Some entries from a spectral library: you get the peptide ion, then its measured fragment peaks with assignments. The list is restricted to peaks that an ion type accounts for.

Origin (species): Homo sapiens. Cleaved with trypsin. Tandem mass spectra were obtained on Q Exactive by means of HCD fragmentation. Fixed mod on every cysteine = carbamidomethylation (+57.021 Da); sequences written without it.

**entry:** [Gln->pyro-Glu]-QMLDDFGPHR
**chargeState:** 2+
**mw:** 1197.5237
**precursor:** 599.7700
84.045: 8 = a1
86.097: 89 = imm L/I
101.072: 7 = imm Q
110.072: 15 = imm H
120.081: 100 = imm F
158.093: 7 = y1-NH3
175.119: 36 = y1
201.123: 31 = int. LD-CO
229.118: 15 = int. LD
409.230: 6 = y3
466.252: 10 = y4
613.324: 8 = y5
728.349: 5 = y6
//
Conf.: high

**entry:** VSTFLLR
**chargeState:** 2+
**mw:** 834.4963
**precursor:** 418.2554
60.045: 5 = imm S
72.081: 100 = imm V
74.061: 11 = imm T
86.097: 99 = imm L/I
120.081: 47 = imm F
158.093: 4 = y1-NH3
159.113: 11 = a2
169.097: 5 = b2-H2O
175.119: 22 = y1
187.107: 18 = b2
199.180: 4 = int. LL-CO
227.176: 4 = int. LL
271.175: 4 = y2-NH3
288.204: 7 = y2
401.286: 6 = y3
548.357: 5 = y4
//
Conf.: high

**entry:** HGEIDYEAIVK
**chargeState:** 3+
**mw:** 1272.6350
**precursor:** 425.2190
102.055: 14 = imm E
110.072: 50 = imm H
129.102: 54 = y1-H2O
130.086: 31 = y1-NH3
136.076: 100 = imm Y
147.113: 48 = y1
195.087: 21 = b2
246.182: 20 = y2
306.120: 19 = b3-H2O
324.129: 24 = b3
430.302: 9 = y4
437.213: 9 = b4
552.239: 20 = b5
//
Conf.: high